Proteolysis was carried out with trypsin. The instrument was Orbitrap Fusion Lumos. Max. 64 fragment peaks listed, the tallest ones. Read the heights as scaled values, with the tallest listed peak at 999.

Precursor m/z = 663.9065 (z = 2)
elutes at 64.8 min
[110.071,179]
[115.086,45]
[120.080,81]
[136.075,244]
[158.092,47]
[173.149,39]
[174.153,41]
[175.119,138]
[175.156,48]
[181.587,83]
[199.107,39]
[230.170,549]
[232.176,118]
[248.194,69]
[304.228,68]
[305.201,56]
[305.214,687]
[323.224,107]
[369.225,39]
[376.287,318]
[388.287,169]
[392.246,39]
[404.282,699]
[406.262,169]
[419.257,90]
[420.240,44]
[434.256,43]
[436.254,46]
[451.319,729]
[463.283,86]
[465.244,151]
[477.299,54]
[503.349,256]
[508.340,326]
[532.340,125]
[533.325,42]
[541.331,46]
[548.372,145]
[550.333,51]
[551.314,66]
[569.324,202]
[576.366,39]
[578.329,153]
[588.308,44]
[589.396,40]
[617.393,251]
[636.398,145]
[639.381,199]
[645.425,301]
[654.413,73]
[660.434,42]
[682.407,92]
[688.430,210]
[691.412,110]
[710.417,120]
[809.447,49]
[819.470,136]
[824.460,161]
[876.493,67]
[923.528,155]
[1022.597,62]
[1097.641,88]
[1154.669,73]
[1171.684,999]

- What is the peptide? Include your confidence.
  1. [TMTpro]-VVNAMGK[TMTpro] [99%]

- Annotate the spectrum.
  cleaved tag 305.214
a1 376.287
b1 404.282
y1 451.319
b2 503.349
y2 508.340
a3 589.396
b3 617.393
y3 639.381
a4 660.434
b4 688.430
y4 710.417
b5 819.470
y5 824.460
b6 876.493
y6 923.528

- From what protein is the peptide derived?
  LIM and senescent cell antigen-like-containing domain protein 1 (Lims1, Q99JW4), residues 204 to 210.